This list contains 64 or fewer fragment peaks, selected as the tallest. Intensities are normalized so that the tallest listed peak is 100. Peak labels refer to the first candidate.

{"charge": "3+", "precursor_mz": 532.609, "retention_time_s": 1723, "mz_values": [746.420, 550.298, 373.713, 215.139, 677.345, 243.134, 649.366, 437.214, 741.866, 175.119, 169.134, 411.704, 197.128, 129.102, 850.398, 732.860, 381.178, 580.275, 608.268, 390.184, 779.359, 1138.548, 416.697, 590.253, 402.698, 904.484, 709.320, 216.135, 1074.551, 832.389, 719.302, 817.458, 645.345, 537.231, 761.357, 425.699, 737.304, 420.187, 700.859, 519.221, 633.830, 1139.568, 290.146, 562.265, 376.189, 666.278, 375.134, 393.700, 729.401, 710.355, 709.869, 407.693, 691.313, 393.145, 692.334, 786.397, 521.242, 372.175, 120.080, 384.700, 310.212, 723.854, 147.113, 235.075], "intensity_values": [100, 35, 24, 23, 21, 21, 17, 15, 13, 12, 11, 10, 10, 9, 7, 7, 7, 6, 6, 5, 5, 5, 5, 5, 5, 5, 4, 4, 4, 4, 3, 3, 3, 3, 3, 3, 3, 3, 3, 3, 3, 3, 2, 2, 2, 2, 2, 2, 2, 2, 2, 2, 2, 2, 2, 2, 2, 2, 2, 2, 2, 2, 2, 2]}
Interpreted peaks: 120.08 is imm F; 169.13 is internal PV-CO; 175.12 is y1; 197.13 is internal PV; 215.14 is a2; 216.14 is internal SK; 235.08 is internal SM(ox); 243.13 is b2; 290.15 is y2; 310.21 is internal PVI; 373.71 is y6++; 376.19 is internal IFD; 381.18 is b7-H2O++; 390.18 is b7++; 393.15 is internal SM(ox)SA; 416.70 is b8-H2O++; 420.19 is y3-NH3; 425.70 is b8++; 437.21 is y3; 550.30 is y4; 633.83 is y11++; 645.35 is y12-CH4SO++; 649.37 is y5; 677.35 is y12++; 692.33 is b6; 709.87 is y13-CH4SO++; 732.86 is y13-H2O++; 741.87 is y13++; 746.42 is y6; 779.36 is b7; 786.40 is b8-CH4SO; 817.46 is y7; 832.39 is b8-H2O; 850.40 is b8; 904.48 is y8; 1074.55 is y10-CH4SO; 1138.55 is y10; 1139.57 is y10 13C
Suggested sequence: IESKSM(ox)SAPVIFDR
Probability: 99%
Elemental formula: C69H114N18O23S | Theoretical neutral mass: 1594.8025 Da | Intensity explained: 81% | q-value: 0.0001 | Measured neutral mass: 1594.805 Da

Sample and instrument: Sample details: run type: standard; material: synthetic tryptic peptide pool. Which instrument and fragmentation? Orbitrap Fusion ETD and HCD. Source: synthetic peptides.